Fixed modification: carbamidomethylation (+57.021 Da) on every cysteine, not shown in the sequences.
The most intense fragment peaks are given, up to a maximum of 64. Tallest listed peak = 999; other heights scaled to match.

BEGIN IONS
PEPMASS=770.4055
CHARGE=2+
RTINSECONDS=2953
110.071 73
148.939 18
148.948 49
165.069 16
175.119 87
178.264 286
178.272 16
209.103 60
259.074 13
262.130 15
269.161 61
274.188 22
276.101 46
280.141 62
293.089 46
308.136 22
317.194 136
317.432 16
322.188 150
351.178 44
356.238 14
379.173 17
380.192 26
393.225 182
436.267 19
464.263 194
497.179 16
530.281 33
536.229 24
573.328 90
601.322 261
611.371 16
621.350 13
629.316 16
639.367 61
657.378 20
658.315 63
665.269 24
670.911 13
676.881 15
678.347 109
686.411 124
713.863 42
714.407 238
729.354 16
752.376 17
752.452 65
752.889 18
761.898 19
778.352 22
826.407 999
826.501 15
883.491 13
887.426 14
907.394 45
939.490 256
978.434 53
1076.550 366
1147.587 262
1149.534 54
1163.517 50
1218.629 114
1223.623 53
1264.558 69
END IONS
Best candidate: LAHAAHLPAPEDAAR, 0.99
Modifications: none | Calculated mass: 1538.7954 Da | Explained intensity: 75% | Bonds covered: 11 of 14 | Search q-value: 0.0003 | Protein: DNA polymerase III subunit gamma/tau (dnaX, Q2KDY5) | Location: 378-392 | Residues whose order the peaks leave open: P10-D12
Assigned peaks: {"110.071": "imm(H)", "175.119": "y1", "209.103": "int AH", "280.141": "int AHA", "317.194": "y3", "322.188": "b3", "351.178": "int AHAA", "393.225": "b4", "436.267": "a5", "464.263": "b5", "573.328": "a6", "601.322": "b6", "658.315": "y6", "678.347": "y13^2+", "686.411": "a7", "713.863": "y14^2+", "714.407": "b7", "729.354": "y7", "761.898": "prec-NH3^2+", "826.407": "y8", "939.490": "y9", "1076.550": "y10", "1147.587": "y11", "1218.629": "y12", "1223.623": "b12"}

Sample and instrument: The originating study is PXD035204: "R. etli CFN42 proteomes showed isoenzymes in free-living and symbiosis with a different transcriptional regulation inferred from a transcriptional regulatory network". The sample was sourced from Rhizobium etli CFN 42. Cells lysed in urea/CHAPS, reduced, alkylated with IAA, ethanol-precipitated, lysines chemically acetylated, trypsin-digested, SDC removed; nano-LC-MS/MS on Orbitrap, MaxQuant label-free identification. Sample details: strain: CFN42; material: free-living cells; setting: free-living culture; time: 6 h growth; medium: minimal medium with ammonium chloride and succinate. Digestion: trypsin. Spectra were acquired by HCD fragmentation; the instrument was LTQ.